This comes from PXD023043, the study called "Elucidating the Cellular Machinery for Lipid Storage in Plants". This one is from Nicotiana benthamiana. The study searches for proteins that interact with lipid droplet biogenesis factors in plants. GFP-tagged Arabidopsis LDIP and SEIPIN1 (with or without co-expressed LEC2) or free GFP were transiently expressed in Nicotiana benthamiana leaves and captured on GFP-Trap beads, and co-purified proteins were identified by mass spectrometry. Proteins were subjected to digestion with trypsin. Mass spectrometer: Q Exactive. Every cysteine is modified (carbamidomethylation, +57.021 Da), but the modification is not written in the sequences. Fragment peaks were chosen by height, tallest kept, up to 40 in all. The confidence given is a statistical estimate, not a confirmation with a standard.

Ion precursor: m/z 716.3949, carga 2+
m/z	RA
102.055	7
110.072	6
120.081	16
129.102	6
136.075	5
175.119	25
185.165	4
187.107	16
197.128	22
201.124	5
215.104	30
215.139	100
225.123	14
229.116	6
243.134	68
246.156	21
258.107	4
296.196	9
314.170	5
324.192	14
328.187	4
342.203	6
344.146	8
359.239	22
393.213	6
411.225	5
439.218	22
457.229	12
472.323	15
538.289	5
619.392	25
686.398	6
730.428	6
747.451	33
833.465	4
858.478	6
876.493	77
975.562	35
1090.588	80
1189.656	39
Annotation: y1+ (175.119) | y2+ (246.156) | y3+ (359.239) | y4+ (472.323) | y5+ (619.392) | y6+ (747.451) | y7+ (876.493) | y8+ (975.562) | y9+ (1090.588) | y10+ (1189.656) | b2+ (243.134) | b3+ (342.203) | b4+ (457.229) | y6-NH3+ (730.428) | y7-H2O+ (858.478) | b2-H2O+ (225.123) | b3-H2O+ (324.192) | b4-H2O+ (439.218) | b5-H2O+ (538.289) | a1+ (102.055) | a2+ (215.139) | internal VD-CO (187.107) | internal VD (215.104) | internal EQ (258.107) | internal VDV (314.170) | internal LVD (328.187) | internal DVE (344.146) | imm(F) (120.081)
Rank 1: ELVDVEQFLLAR
Confidence: 0.99
Modifications: none
Formula: C65H106N16O20
Calculated monoisotopic mass: 1430.7769 Da
Precursor error: -1.2 ppm
Backbone bonds with an ion: 10 of 11
Order not shown by the fragments: E1-L2